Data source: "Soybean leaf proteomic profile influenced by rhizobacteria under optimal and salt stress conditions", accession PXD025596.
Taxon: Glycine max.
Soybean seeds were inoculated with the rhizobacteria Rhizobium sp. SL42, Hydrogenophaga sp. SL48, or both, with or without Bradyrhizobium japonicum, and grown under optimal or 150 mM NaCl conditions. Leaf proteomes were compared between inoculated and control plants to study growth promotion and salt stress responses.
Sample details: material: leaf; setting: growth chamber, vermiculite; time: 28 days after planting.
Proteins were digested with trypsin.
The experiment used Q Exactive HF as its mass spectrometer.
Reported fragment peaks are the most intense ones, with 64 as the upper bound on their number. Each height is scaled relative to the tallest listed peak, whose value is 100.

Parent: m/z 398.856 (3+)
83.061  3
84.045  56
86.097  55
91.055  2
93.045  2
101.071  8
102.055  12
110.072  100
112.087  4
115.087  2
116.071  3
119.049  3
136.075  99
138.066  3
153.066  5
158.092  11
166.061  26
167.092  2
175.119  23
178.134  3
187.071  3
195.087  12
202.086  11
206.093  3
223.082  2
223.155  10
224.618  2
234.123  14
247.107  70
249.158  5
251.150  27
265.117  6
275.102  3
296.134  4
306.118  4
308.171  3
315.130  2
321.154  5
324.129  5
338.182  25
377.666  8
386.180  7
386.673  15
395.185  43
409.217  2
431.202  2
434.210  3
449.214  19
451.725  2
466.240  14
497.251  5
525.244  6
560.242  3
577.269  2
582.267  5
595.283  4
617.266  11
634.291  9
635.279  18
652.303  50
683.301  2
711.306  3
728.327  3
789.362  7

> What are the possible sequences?
1. EYIHGEQYR (0.99)

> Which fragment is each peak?
84.045 immonium E-H2O
86.097 immonium L/I
101.071 immonium Q
102.055 a1
110.072 immonium H
112.087 immonium R-NH3
136.075 immonium Y
158.092 y1-NH3
167.092 internal HG-CO
175.119 y1
187.071 internal GE
195.087 internal HG
223.155 internal IH-CO
251.150 internal IH
265.117 a2
275.102 b2-H2O
306.118 internal HGE-H2O
308.171 internal IHG
315.130 internal GEQ
321.154 y2-NH3
324.129 internal HGE
338.182 y2
386.180 y6-H2O 2+
386.673 y6-NH3 2+
395.185 y6 2+
449.214 y3-NH3
451.725 y7 2+
466.240 y3
525.244 b4-H2O
577.269 y4-H2O
582.267 b5-H2O
595.283 y4
634.291 y5-H2O
635.279 y5-NH3
652.303 y5
711.306 b6-H2O
789.362 y6

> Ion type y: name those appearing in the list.
y1, y2, y3, y4, y5, y6 and y7.

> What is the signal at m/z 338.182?
At m/z 338.182 the ion is y2, which denotes the last 2 residues (YR), charge 1+.